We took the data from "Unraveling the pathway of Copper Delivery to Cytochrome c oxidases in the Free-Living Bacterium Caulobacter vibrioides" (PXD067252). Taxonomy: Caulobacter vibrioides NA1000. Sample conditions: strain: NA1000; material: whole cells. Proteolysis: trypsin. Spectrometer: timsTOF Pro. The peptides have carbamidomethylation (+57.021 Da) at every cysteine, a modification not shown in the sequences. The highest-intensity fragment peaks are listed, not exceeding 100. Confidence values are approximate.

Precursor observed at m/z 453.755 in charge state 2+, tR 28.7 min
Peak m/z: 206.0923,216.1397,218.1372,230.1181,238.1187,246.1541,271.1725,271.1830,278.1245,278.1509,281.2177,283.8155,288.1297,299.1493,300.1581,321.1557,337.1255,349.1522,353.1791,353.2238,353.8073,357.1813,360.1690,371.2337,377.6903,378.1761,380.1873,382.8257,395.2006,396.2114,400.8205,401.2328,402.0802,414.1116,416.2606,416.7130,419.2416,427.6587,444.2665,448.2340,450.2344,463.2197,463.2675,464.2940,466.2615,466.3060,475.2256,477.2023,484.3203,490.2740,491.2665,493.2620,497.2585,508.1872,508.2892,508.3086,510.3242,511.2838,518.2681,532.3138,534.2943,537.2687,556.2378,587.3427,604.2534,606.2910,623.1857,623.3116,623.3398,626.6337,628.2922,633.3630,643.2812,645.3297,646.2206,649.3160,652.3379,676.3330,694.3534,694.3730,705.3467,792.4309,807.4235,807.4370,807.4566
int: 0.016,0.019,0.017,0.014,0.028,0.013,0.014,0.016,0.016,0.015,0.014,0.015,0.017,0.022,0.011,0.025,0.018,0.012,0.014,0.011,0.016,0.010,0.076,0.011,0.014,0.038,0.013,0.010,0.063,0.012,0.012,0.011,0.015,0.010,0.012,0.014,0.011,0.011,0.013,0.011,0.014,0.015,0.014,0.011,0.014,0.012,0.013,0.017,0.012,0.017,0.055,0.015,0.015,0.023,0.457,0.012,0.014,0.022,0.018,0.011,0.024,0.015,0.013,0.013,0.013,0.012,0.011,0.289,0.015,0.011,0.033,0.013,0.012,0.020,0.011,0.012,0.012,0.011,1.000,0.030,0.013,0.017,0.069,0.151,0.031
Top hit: VLADIGYR - almost certain, 99%
Modifications: none
Chemical formula: C41H67N11O12
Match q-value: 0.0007
Source protein: PiuB-related membrane protein (CCNA_03616, A0A0H3CDU1)
Position in protein: 348-355
Order taken from the database: G6-R8
Fragment annotation: 694.3534 (y6), 508.2892 (y4), 623.3116 (y5), 807.4370 (y7), 395.2006 (y3), 491.2665 (y4-NH3), 378.1761 (y3-NH3), 321.1557 (y2-NH3), 490.2740 (y4-H2O), 606.2910 (y5-NH3), 300.1581 (internal-LAD)